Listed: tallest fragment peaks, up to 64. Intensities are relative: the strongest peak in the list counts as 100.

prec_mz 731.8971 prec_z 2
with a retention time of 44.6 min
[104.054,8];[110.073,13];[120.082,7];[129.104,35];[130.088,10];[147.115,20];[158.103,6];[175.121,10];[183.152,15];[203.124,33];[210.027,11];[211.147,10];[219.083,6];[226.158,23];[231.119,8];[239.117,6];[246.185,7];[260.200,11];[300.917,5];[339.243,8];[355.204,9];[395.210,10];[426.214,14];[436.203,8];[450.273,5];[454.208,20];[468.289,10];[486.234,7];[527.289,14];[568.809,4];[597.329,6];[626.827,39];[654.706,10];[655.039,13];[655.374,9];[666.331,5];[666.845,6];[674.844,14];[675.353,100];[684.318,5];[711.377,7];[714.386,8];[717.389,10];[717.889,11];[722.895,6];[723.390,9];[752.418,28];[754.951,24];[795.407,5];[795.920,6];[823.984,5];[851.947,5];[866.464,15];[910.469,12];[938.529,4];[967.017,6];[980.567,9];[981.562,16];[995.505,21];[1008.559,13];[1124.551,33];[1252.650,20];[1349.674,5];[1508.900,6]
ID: LPKEENPFLGYR, secure
Elemental formula: C68H103N17O19
Mass error: +12.3 ppm
Intensity explained: 47%
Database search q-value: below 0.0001
What each peak is:
  675.353 y11^2
  626.827 y10^2
  1124.551 y9
  752.418 y6
  226.158 internal-PK
  995.505 y8
  1252.650 y10
  866.464 y7
  183.152 a2
  468.289 b4
  175.121 y1
  211.147 b2
  395.210 y3
  355.204 internal-PKE
  723.390 precursor-NH3^2
  339.243 b3
  120.082 Imm-F
  711.377 b6
  597.329 b5
  722.895 precursor-H2O^2
  666.845 y11-NH3^2
  450.273 b4-H2O

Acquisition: Recorded for this sample: material: bacterial cells; medium: meat simulation medium; time: exponential growth phase. For digestion, trypsin was used. The spectra come from Q Exactive HF-X, and fragmentation was by HCD.